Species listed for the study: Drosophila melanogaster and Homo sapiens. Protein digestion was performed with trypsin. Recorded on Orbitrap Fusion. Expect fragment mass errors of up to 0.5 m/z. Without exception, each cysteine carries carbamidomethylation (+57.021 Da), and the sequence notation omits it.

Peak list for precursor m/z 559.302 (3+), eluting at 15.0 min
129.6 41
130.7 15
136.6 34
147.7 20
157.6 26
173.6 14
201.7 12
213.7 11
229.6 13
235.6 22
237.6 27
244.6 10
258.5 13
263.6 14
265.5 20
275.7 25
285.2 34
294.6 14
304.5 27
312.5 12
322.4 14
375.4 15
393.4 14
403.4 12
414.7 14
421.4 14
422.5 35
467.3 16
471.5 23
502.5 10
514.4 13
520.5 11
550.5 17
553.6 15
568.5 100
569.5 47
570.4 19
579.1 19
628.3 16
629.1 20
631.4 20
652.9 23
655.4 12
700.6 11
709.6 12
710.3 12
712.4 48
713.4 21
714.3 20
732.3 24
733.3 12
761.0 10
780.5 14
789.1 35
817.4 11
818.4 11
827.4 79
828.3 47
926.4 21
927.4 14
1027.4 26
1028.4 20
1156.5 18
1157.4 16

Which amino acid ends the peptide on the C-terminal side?
The residue is lysine (K).

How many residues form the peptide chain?
16 residues in total.

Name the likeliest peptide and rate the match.
VGTYVETVDGSPPVKK
Assignment confidence: high, 99%

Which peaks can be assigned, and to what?
471.5: y4, 568.5: y5, 285.2: y5++, 655.4: y6, 712.4: y7, 827.4: y8, 926.4: y9, 1027.4: y10, 514.4: y10++, 1156.5: y11, 579.1: y11++, 628.3: y12++, 710.3: y13++, 789.1: y15++, 129.6: b3++, 732.3: b7-H2O, 553.6: precursor-H2O+++, 569.5: y5 M+1, 713.4: y7 M+1, 733.3: b7-H2O M+1, 828.3: y8 M+1, 927.4: y9 M+1, 1028.4: y10 M+1, 1157.4: y11 M+1